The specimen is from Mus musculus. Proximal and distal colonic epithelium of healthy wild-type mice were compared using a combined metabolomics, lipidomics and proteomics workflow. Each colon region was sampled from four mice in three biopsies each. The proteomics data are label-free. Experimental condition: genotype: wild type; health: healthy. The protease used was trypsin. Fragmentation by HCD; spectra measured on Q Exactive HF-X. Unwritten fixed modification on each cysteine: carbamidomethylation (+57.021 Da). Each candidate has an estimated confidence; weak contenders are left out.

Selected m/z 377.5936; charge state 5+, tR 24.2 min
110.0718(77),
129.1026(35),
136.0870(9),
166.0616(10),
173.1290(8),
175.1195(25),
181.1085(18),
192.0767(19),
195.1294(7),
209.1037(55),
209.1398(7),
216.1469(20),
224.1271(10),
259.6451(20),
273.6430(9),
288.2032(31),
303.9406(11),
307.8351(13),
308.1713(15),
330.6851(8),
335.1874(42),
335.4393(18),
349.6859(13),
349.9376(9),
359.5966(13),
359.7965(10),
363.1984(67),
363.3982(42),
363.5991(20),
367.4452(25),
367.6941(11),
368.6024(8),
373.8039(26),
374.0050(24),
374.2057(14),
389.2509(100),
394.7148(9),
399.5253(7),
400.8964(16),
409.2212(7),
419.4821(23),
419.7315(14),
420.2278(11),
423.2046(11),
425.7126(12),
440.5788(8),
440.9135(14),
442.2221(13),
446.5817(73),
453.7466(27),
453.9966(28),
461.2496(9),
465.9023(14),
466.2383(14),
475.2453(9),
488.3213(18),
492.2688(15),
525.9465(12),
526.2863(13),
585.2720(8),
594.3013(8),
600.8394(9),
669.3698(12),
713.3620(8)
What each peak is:
y1: 175.1195
y2: 288.2032
y3: 389.2509
y3++: 195.1294
y4: 488.3213
b2: 209.1037
b3: 308.1713
b4: 409.2212
b5++: 273.6430
b11+++: 423.2046
a2: 181.1085
int(HVTH): 475.2453
H immonium: 110.0718
Best hit: AHVTHHPRSEDEVTLR
Est. probability: 0.90
Formula: C79H126N28O26
Monoisotopic mass: 1882.9398 Da
Precursor error: -4.3 ppm
Intensity explained: 30%
Backbone bonds with an ion: 9 of 15
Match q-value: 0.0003
Taxon: Mus musculus
Observed mass: 1882.932 Da
Residues whose order the peaks leave open: A1-H2, H6-D11